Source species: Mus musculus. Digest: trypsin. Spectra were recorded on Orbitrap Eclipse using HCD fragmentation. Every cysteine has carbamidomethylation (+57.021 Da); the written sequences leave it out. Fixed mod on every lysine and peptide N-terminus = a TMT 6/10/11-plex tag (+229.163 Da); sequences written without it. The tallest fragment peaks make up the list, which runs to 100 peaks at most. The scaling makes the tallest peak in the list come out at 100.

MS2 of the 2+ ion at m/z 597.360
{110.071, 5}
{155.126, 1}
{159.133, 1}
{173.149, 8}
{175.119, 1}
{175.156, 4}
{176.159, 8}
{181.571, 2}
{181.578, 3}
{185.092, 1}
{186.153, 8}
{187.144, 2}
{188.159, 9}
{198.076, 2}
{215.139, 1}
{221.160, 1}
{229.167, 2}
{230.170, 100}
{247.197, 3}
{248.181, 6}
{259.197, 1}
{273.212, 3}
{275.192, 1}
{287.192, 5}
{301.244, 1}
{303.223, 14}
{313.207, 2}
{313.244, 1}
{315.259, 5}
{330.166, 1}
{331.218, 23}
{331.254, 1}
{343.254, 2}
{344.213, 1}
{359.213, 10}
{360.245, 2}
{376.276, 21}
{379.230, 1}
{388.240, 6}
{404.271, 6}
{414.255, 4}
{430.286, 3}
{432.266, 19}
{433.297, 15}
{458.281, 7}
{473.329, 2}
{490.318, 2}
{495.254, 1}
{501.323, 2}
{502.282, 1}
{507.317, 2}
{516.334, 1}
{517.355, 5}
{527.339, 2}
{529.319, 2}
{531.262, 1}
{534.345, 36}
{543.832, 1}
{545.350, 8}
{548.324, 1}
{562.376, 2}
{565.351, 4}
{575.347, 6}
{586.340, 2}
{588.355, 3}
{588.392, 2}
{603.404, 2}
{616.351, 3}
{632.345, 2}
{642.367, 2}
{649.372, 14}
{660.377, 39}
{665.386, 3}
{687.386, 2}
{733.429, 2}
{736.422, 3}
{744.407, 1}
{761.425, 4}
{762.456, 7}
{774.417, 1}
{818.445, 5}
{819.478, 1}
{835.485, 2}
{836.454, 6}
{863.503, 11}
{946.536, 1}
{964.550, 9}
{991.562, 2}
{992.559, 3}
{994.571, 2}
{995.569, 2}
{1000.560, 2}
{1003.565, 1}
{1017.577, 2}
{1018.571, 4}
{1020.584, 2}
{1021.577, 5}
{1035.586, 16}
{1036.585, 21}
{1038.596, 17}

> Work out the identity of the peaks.
y1 +K = 376.28; y2 +G = 433.30; y3 +T = 534.35; y4 +D = 649.37; y5 +L = 762.46; y6 +T = 863.50; b1 +T = 331.22; b2 +T = 432.27; b3 +L = 545.35; b4 +D = 660.38; b5 +T = 761.43; b6 +G = 818.45; y3-H2O = 516.33; y4-NH3 = 632.35; b2-H2O = 414.26; b3-H2O = 527.34; b4-H2O = 642.37; a1 = 303.22; a2 = 404.27; a3 = 517.36; a5 = 733.43; p-H2O^2 = 588.36; internal-TLD = 330.17; tag ion = 230.17

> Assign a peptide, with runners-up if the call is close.
TTLDTGK, 99%

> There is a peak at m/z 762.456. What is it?
The identity of the m/z 762.456 peak is y5: the last 5 residues (LDTGK), charge 1+.

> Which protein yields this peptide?
Ras-specific guanine nucleotide-releasing factor 1 (Rasgrf1, P27671), residues 782 to 788.

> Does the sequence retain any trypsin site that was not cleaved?
No missed sites.

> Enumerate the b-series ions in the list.
b1, b2, b3, b4, b5 and b6.